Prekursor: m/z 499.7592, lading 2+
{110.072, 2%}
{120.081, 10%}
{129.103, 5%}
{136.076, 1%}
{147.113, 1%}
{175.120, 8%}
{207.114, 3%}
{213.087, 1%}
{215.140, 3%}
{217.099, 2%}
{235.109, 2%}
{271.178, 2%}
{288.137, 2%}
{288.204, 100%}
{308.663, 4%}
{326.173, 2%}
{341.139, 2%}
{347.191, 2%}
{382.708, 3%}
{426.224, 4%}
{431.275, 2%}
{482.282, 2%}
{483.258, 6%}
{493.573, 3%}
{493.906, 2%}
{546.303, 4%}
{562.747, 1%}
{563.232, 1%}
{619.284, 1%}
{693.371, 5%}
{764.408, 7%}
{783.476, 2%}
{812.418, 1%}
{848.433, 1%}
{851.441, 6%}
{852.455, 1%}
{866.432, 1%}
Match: FSAFDQKR
Confidence: near certain
Other contenders: none in contention
PTMs: none
Mass error: +5.7 ppm
Bond coverage: 6 of 7
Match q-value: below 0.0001
Taxon: Nitratidesulfovibrio vulgaris
Labelled peaks:
{110.072, 2%} "?"
{120.081, 10%} "imm F"
{129.103, 5%} "?"
{136.076, 1%} "?"
{147.113, 1%} "?"
{175.120, 8%} "y1"
{207.114, 3%} "a2"
{213.087, 1%} "?"
{215.140, 3%} "?"
{217.099, 2%} "b2-H2O"
{235.109, 2%} "b2"
{271.178, 2%} "?"
{288.137, 2%} "b3-H2O"
{288.204, 100%} "?"
{308.663, 4%} "?"
{326.173, 2%} "?"
{341.139, 2%} "?"
{347.191, 2%} "y5^2"
{382.708, 3%} "y6^2"
{426.224, 4%} "y7^2"
{431.275, 2%} "y3"
{482.282, 2%} "?"
{483.258, 6%} "?"
{493.573, 3%} "?"
{493.906, 2%} "?"
{546.303, 4%} "y4"
{562.747, 1%} "?"
{563.232, 1%} "?"
{619.284, 1%} "?"
{693.371, 5%} "y5"
{764.408, 7%} "y6"
{783.476, 2%} "?"
{812.418, 1%} "?"
{848.433, 1%} "?"
{851.441, 6%} "y7"
{852.455, 1%} "?"
{866.432, 1%} "?"

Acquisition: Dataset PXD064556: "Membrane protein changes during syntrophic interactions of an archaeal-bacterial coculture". Organisms in this study: Nitratidesulfovibrio vulgaris str. Hildenborough and Methanococcus maripaludis S2. Experimental condition: material: whole cells; medium: CCMA medium, anaerobic, 37 °C; time: stationary phase. Proteins were digested with trypsin. Precursors were fragmented using HCD; instrument: Orbitrap Exploris 480.